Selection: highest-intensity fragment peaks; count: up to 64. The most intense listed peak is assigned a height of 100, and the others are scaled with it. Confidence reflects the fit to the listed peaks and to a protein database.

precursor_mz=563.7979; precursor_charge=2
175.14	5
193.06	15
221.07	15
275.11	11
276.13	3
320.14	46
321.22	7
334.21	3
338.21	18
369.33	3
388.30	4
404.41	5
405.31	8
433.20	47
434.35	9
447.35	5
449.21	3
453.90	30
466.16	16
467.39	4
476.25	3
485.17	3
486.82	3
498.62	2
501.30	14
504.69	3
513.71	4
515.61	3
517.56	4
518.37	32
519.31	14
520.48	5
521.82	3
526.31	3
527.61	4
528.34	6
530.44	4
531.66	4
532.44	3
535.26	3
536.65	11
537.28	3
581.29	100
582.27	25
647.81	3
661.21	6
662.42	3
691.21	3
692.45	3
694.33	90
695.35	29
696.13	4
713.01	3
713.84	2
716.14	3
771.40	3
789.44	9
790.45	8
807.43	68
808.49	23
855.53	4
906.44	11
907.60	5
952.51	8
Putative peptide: GYVLLDQYR
Confidence: near certain
Theoretical neutral mass: 1125.5819 Da | Precursor error: -0.5 ppm | Share of listed intensity explained: 73% | Order not fixed by the main ion series: none
Fragment annotation: y1 +R = 175.14; y2 +Y = 338.21; y3 +Q = 466.16; y4 +D = 581.29; y5 +L = 694.33; y6 +L = 807.43; y7 +V = 906.44; y7++ = 453.90; y8++ +Y = 535.26; b2 +GY = 221.07; b3 +V = 320.14; b4 +L = 433.20; b7 +LDQ = 789.44; b8 +Y = 952.51; y3-NH3 = 449.21; b5-H2O = 528.34; b7-H2O = 771.40; a2 = 193.06; b4 isotope = 434.35; y4 isotope = 582.27; y5 isotope = 695.35; y6 isotope = 808.49; y7 isotope = 907.60

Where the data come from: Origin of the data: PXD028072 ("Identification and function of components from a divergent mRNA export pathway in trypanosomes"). The biological material was derived from Trypanosoma cruzi Dm28c. The study looks for protein interactors of the mRNA export factors TcSub2 and TceIF4AIII in Trypanosoma cruzi, to find new parts of the trypanosome mRNA maturation and export machinery. Each bait purification is paired with a wild-type control purification. Conditions of this sample: strain: Dm28c; treatment: pull-down bait TcSub2. The digest was prepared with trypsin. For these measurements the instrument was LTQ Orbitrap XL ETD. The fragment scans are low resolution (about ±0.5 m/z).